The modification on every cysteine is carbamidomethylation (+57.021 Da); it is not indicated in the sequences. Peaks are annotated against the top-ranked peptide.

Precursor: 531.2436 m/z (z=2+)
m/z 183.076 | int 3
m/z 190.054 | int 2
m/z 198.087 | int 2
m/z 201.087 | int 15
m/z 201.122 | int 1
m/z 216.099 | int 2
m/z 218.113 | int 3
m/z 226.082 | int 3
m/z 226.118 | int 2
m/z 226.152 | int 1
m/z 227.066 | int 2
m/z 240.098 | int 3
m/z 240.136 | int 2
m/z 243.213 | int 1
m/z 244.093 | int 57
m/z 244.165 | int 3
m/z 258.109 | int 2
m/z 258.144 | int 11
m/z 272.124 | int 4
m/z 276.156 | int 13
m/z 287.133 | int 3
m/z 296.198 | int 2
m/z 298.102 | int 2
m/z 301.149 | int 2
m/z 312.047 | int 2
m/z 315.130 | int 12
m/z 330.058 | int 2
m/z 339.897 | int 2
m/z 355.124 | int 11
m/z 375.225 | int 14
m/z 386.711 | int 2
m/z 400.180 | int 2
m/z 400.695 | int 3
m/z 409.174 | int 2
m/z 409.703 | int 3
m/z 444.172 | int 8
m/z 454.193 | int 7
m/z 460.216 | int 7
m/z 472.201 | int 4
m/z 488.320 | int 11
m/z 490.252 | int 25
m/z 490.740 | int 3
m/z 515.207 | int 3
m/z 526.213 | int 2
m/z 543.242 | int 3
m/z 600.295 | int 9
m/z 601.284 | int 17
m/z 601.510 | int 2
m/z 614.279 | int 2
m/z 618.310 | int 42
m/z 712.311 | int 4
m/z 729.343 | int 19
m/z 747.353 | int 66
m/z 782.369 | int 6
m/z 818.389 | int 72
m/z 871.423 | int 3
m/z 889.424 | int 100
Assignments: y2 +EK 276.156 | y3 +V 375.225 | y4 +D 490.252 | y5 +Q 618.310 | y6 +E 747.353 | y7 +A 818.389 | y7²⁺ 409.703 | y8 +A 889.424 | b2 +[Carbamyl]-EA 244.093 | b3 +A 315.130 | b4 +E 444.172 | y2-H2O 258.144 | y5-H2O 600.295 | y5-NH3 601.284 | y5-NH3²⁺ 301.149 | y6-H2O 729.343 | y7-H2O²⁺ 400.695 | y8-H2O 871.423 | b2-H2O 226.082 | a2 216.099 | a3 287.133 | int AE-H2O 183.076 | int AE 201.087 | int EQ-H2O 240.098 | int EQ 258.109 | int AAE 272.124 | int AAEQ 400.180 | int EQDV 472.201
Top hit: [Carbamyl]-EAAEQDVEK
Confidence: near certain
Mods: carbamylation on the N-terminus
Theoretical neutral mass: 1060.4673 Da
Bond coverage: 7 of 8
Protein's organism: Homo sapiens
Measured neutral mass: 1060.473 Da

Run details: Sample: Homo sapiens. Sample details: run type: fraction series; material: cell lysate tryptic digest; method: 2D SCX-RP UHPLC-MS/MS, long gradients; fraction: SCX flow-through. Digestion enzyme: trypsin. For these spectra the fragmentation method was HCD.